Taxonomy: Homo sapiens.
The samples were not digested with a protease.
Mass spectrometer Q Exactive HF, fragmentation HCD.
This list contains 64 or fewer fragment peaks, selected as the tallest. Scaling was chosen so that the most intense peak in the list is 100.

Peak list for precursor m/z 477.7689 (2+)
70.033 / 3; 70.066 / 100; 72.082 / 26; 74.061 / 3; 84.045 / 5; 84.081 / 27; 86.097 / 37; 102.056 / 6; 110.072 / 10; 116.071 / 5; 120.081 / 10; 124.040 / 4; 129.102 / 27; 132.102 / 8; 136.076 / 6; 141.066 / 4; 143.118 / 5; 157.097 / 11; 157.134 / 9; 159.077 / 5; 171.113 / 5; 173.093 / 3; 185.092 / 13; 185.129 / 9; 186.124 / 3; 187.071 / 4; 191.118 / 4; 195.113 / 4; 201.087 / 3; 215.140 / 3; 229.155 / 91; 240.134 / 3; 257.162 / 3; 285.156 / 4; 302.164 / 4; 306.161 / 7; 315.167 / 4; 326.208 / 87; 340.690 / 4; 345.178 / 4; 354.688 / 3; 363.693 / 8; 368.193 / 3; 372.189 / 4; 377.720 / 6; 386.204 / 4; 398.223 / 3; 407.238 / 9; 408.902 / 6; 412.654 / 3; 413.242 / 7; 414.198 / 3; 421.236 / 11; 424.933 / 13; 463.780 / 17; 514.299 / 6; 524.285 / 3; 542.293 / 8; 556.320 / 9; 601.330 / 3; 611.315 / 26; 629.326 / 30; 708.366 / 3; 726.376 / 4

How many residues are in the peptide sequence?
Number of residues: 10.

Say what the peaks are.
132.102 [y1+] | 229.155 [y2+] | 326.208 [y3+] | 413.242 [y4+] | 315.167 [b3+] | 386.204 [b4+] | 542.293 [b6+] | 629.326 [b7+] | 726.376 [b8+] | 363.693 [b8++] | 240.134 [b2-H2O+] | 368.193 [b4-H2O+] | 524.285 [b6-H2O+] | 611.315 [b7-H2O+] | 306.161 [b7-H2O++] | 708.366 [b8-H2O+] | 354.688 [b8-H2O++] | 514.299 [a6+] | 601.330 [a7+] | 129.102 [int GV-CO] | 157.097 [int GV] | 159.077 [int EG-CO] | 185.092 [int SP] | 187.071 [int EG] | 195.113 [int PP] | 285.156 [int GAGV] | 70.066 [imm(P)] | 72.082 [imm(V)] | 84.045 [imm(E-H2O)] | 84.081 [imm(K-NH3)] | 86.097 [imm(L/I)] | 102.056 [imm(E)]

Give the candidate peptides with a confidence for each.
KEGAGVSPPL, 0.99

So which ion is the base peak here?
m/z: 70.066 | Ion: imm(P) | Description: the immonium ion of proline